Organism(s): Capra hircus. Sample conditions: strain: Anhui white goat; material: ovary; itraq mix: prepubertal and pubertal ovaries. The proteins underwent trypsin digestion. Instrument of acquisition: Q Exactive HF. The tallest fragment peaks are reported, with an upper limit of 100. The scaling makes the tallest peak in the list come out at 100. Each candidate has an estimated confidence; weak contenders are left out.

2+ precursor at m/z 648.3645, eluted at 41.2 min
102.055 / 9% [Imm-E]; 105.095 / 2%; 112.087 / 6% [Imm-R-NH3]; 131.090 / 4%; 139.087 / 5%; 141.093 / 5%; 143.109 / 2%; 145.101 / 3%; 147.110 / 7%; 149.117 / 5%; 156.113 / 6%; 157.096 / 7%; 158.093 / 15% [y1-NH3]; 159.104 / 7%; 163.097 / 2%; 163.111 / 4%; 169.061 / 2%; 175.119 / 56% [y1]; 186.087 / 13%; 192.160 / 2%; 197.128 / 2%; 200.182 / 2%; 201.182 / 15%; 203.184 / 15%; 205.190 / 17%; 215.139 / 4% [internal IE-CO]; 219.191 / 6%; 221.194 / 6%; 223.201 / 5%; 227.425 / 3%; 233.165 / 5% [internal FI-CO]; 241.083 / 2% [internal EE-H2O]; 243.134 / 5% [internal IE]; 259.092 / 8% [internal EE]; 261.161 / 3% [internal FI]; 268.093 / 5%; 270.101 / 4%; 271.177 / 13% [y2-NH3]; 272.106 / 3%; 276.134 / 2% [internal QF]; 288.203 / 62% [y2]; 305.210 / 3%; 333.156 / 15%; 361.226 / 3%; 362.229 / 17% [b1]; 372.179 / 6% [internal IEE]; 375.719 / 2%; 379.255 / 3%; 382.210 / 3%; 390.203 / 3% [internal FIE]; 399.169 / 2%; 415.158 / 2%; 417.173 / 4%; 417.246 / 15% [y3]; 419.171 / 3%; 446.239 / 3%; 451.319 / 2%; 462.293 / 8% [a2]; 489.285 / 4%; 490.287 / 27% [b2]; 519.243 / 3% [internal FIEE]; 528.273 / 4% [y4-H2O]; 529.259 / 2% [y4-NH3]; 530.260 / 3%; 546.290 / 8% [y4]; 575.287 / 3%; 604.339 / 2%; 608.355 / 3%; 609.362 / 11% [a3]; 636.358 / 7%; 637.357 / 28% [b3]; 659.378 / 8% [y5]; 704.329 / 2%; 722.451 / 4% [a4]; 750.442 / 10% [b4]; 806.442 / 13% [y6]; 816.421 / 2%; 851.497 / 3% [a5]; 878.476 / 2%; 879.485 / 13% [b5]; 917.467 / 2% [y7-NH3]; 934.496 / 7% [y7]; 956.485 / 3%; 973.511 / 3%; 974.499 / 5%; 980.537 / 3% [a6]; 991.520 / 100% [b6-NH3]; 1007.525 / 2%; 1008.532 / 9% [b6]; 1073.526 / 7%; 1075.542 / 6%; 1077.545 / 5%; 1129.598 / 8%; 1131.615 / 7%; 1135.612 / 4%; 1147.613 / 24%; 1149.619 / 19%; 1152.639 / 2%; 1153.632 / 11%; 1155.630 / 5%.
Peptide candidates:
#1 [iTRAQ8plex]-GQFIEEIR [very likely]
Calculated monoisotopic mass: 1294.7188 Da | Intensity explained: 59% | Bond coverage: 7 of 7 | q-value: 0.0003 | Observed mass: 1294.714 Da